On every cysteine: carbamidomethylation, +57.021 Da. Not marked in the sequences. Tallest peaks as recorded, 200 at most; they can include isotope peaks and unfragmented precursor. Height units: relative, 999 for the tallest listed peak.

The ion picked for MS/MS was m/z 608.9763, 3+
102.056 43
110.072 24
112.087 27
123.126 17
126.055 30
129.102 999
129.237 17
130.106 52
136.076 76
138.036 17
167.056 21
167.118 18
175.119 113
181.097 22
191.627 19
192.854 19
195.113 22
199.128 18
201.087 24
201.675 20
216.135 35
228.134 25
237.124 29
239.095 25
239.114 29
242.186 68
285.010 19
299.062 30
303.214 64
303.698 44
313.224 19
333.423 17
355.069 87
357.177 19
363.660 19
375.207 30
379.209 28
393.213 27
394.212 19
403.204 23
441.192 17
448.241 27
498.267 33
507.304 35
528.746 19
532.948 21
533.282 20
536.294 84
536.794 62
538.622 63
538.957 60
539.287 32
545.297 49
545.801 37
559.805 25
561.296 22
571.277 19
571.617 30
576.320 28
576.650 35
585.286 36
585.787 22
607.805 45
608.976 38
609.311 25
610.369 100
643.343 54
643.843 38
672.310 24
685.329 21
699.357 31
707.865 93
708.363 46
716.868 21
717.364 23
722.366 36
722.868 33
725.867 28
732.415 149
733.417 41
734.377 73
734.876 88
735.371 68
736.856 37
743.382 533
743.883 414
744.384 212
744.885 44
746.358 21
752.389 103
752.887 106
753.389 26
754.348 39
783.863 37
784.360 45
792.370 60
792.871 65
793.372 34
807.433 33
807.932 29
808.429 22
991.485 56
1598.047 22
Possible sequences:
1. LKAEVDNRS(+79.97)PQKFGR, 99%
Modified residues: phosphorylation on S9
Precursor error: +1.5 ppm
Bonds covered: 8 of 14
Species: Homo sapiens
Identified fragments: 743.382 (y13-H3PO4²⁺) | 743.883 (y13-H3PO4²⁺ iso1) | 744.384 (y13-H3PO4²⁺ iso2) | 732.415 (y6) | 175.119 (y1) | 752.389 (b7-H2O) | 707.865 (y12-H3PO4²⁺) | 536.294 (y9-H3PO4²⁺) | 242.186 (b2) | 792.871 (y13²⁺ iso1) | 536.794 (y9-H3PO4²⁺ iso1) | 792.370 (y13²⁺) | 643.343 (y11-H3PO4²⁺) | 708.363 (y12-H3PO4²⁺ iso1) | 784.360 (y13-NH3²⁺ iso1) | 744.885 (y13-H3PO4²⁺ iso3) | 102.056 (E immonium) | 733.417 (y6 iso1) | 608.976 (precursor³⁺) | 643.843 (y11-H3PO4²⁺ iso1) | 783.863 (y13-NH3²⁺) | 585.286 (y9²⁺) | 576.650 (precursor-H3PO4³⁺ iso1) | 507.304 (y4) | 793.372 (y13²⁺ iso2) | 498.267 (b9-H3PO4²⁺) | 807.433 (y14-H3PO4²⁺) | 571.617 (y14³⁺ iso1) | 807.932 (y14-H3PO4²⁺ iso1) | 576.320 (precursor-H3PO4³⁺) | 379.209 (y3) | 112.087 (R-NH3 immonium) | 753.389 (b7-H2O iso1) | 609.311 (precursor³⁺ iso1) | 585.787 (y9²⁺ iso1) | 808.429 (y14-H3PO4²⁺ iso2) | 313.224 (b3) | 571.277 (y14³⁺)

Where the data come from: The sample derives from Homo sapiens. Instrument of acquisition: Q Exactive HF.